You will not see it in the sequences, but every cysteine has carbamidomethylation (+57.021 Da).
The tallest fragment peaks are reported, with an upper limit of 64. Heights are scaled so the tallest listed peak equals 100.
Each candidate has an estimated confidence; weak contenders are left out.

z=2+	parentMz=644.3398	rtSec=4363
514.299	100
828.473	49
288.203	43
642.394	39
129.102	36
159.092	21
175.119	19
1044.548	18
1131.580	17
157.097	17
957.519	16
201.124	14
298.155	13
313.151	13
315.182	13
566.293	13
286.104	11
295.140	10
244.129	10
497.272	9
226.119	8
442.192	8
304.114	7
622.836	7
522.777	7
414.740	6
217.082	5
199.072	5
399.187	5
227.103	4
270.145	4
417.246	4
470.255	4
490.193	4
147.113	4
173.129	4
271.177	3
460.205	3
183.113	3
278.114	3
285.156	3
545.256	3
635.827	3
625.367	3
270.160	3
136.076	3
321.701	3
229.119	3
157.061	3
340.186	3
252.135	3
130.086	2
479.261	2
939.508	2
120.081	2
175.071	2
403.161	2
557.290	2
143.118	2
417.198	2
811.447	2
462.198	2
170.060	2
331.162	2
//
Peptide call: (carb)-LSSEWKPEIR, 99%
PTMs: carbamylation on the N-terminus; Molecular formula: C57H90N16O18; Precursor error: +2.4 ppm; Backbone bonds with an ion: 9 of 9; Taxon: Homo sapiens; Order not shown by the fragments: none
Matched peaks: 175.119 = y1, 288.203 = y2, 417.246 = y3, 514.299 = y4, 642.394 = y5, 321.701 = y5++, 828.473 = y6, 414.740 = y6++, 957.519 = y7, 479.261 = y7++, 1044.548 = y8, 522.777 = y8++, 1131.580 = y9, 566.293 = y9++, 157.097 = b1, 244.129 = b2, 331.162 = b3, 460.205 = b4, 271.177 = y2-NH3, 497.272 = y4-NH3, 625.367 = y5-NH3, 811.447 = y6-NH3, 939.508 = y7-H2O, 470.255 = y7-H2O++, 226.119 = b2-H2O, 313.151 = b3-H2O, 442.192 = b4-H2O, 129.102 = a1, 635.827 = parent-NH3++, 157.061 = int. SS-H2O, 175.071 = int. SS, 199.072 = int. SE-H2O, 217.082 = int. SE, 227.103 = int. PE, 286.104 = int. SSE-H2O, 304.114 = int. SSE, 315.182 = int. WK, 340.186 = int. PEI, 403.161 = int. SEW, 490.193 = int. SSEW, 159.092 = Imm-W

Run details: Biological source: Homo sapiens. Sample details: clinical group: histologically normal; time: fetal; material: brain; extract: basic reversed-phase peptide fractionation; method: basic reversed-phase fractionation, LTQ Orbitrap Elite; fraction: 06. Fragmentation by HCD.